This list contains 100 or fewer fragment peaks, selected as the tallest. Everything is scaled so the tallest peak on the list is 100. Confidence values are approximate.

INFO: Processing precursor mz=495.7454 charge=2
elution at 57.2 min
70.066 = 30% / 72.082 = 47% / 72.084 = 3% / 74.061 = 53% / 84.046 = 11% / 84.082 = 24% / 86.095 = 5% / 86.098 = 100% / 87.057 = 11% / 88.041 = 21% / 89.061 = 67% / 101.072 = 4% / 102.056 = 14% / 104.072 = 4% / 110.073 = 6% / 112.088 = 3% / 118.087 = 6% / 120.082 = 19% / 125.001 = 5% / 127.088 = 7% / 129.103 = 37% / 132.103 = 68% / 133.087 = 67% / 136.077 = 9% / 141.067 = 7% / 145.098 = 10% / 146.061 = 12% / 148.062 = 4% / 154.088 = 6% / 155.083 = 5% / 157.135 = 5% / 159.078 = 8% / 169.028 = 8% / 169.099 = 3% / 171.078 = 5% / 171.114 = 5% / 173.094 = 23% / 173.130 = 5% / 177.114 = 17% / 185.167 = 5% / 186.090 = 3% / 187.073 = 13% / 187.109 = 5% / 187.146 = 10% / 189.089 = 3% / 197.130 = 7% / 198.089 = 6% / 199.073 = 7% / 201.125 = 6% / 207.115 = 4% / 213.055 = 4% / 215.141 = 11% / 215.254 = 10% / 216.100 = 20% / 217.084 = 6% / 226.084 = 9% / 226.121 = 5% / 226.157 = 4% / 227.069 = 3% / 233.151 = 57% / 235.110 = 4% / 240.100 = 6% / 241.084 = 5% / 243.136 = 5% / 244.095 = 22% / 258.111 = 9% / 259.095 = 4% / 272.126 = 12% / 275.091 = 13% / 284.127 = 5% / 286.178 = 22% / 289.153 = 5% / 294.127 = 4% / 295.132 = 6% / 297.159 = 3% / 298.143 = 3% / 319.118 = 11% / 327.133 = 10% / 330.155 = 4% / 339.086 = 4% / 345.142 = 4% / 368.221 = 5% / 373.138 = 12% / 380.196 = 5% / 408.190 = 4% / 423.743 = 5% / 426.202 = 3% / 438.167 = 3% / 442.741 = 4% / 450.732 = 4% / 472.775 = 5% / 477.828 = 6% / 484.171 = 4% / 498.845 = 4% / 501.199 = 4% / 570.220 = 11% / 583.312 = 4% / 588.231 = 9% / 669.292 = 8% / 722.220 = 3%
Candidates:
1. NEEQSVATL, confident, 99%
Modifications: none
Formula: C40H67N11O18
Calculated mass: 989.4666 Da
Mass error: +9.8 ppm
Intensity explained: 42%
Species: Homo sapiens
Measured neutral mass: 989.476 Da
Fragment matches: L/I immonium = 86.10, y1 = 132.10, y2 = 233.15, T immonium = 74.06, V immonium = 72.08, b2 = 244.10, y3-18 = 286.18, a2 = 216.10, E immonium = 102.06, b3 = 373.14, y2-18 = 215.14, b5-18 = 570.22, E-18 immonium = 84.05, a1 = 87.06, b2-18 = 226.08, b5 = 588.23, b6-18 = 669.29, b4 = 501.20, a3 = 345.14, Q immonium = 101.07, b4-17 = 484.17, b2-17 = 227.07

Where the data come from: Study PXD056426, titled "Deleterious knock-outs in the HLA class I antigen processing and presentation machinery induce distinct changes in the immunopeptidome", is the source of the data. The sample is from Homo sapiens. The sample: strain: HAP1; material: cultured cells; extract: HLA class I immunopeptides (W6/32 immunoprecipitation). Peptides analyzed as is, no protease digest. Run on Q Exactive HF, fragmented with HCD.